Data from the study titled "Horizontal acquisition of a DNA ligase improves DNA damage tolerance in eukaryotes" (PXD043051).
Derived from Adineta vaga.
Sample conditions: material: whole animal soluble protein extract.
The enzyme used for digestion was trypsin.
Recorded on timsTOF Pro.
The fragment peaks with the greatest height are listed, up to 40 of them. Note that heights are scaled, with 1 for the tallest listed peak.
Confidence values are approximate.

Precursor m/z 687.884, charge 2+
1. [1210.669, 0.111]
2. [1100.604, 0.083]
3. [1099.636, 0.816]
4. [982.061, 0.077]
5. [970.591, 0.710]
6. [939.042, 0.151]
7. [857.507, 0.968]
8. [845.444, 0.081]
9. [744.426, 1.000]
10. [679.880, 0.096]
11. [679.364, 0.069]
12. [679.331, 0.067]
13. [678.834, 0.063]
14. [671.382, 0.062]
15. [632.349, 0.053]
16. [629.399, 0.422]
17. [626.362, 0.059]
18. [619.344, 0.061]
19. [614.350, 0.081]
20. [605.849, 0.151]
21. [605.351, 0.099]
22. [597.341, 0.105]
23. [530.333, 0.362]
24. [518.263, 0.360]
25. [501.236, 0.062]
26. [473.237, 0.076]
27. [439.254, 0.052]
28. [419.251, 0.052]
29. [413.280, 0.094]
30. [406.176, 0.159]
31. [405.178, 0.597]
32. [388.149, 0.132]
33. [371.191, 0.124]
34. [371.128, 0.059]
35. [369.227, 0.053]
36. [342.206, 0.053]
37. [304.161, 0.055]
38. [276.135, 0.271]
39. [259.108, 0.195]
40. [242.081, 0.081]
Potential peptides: {"FQELIDILVER": "99%"}
Formula: C63H103N15O19
Backbone bonds with an ion: 7 of 10
Measured neutral mass: 1373.753 Da
Residues whose order the peaks leave open: I7-V9, E10-R11
Peak assignments: 259.108 [b2-NH3], 276.135 [b2], 304.161 [y2], 371.191 [int(QEL)], 388.149 [b3-NH3], 405.178 [b3], 501.236 [b4-NH3], 518.263 [b4], 605.351 [y10-H2O 2+], 614.350 [y10 2+], 629.399 [y5], 679.364 [precursor-NH3 2+], 744.426 [y6], 857.507 [y7], 970.591 [y8], 1099.636 [y9], 1210.669 [y10-NH3]